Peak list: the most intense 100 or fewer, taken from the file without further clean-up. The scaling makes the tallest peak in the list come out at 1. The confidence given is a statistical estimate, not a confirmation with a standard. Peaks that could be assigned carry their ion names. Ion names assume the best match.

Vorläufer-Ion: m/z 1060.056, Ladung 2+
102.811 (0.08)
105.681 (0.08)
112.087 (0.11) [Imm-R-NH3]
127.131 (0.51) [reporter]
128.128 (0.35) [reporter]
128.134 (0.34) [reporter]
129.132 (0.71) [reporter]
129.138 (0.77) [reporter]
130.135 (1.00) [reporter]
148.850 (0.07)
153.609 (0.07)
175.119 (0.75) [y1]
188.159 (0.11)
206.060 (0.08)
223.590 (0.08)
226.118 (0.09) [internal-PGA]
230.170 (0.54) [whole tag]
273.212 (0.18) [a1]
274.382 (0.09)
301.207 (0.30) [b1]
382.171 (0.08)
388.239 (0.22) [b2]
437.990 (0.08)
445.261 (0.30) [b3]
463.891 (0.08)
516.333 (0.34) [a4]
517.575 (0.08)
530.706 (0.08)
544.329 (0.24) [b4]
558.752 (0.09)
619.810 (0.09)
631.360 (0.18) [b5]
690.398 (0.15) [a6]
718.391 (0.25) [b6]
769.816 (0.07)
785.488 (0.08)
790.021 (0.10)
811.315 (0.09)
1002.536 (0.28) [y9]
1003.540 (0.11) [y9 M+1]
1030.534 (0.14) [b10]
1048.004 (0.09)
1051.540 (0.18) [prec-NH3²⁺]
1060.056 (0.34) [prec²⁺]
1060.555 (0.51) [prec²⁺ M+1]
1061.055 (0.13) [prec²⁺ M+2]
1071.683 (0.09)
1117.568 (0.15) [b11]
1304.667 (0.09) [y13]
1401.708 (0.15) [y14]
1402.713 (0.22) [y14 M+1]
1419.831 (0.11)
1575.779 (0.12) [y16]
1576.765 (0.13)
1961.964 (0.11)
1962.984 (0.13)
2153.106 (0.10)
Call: [TMT6plex]-ASGVSSPGGTSPGALNIFDR
Assignment confidence: very high
Modifications: a TMT 6/10/11-plex tag on the N-terminus
Molecular formula: C88[13C]4H148N25[15N]O31
Intensity explained: 81%
Neutral mass: 2118.097 Da
Termini: one end was not made by the enzyme

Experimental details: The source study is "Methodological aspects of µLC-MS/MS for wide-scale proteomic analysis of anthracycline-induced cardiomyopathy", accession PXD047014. Taxonomy: Oryctolagus cuniculus. Recorded for this sample: strain: New Zealand White; material: left ventricular myocardium; tmt channels: daunorubicin-treated and saline control, 3 animals each. Peptides were generated by digestion with trypsin. Data were collected with HCD fragmentation on Q Exactive.